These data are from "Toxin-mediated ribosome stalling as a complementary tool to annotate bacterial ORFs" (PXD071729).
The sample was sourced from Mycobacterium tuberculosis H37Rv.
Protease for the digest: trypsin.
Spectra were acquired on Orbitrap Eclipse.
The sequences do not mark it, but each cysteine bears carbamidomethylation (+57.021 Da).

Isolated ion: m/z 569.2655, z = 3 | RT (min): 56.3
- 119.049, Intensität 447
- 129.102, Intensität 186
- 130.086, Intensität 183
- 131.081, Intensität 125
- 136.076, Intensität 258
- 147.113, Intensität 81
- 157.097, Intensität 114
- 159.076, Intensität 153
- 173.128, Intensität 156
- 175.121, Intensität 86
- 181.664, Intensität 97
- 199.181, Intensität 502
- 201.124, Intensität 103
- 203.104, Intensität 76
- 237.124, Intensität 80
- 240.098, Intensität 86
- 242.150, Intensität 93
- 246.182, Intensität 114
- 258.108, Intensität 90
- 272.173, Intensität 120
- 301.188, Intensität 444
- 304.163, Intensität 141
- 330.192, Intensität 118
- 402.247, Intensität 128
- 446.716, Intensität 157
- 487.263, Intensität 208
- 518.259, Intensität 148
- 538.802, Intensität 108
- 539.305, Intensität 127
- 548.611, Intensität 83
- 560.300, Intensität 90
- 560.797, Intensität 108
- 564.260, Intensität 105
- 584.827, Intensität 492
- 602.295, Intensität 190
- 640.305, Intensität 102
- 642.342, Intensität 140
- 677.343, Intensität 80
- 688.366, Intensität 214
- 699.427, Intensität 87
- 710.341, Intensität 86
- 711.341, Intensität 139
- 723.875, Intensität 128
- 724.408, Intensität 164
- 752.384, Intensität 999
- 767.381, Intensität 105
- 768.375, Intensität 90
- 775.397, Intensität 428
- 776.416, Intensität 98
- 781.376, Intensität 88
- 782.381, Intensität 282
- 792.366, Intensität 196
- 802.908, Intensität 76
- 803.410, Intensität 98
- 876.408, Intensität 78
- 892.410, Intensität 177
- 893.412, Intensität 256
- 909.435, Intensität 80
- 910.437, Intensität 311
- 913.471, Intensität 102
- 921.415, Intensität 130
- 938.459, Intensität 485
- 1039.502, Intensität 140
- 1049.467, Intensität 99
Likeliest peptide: SAEQIQQEW(+3.99)DTNPR - toss-up, 40%
Neutral mass: 1704.775 Da
Annotated peaks: y1 (175.121), y2 (272.173), y4 (487.263), y5 (602.295), y6 (792.366), y7 (921.415), y8 (1049.467), b2 (159.076), b6-NH3 (640.305), b7-H2O (767.381), a2 (131.081)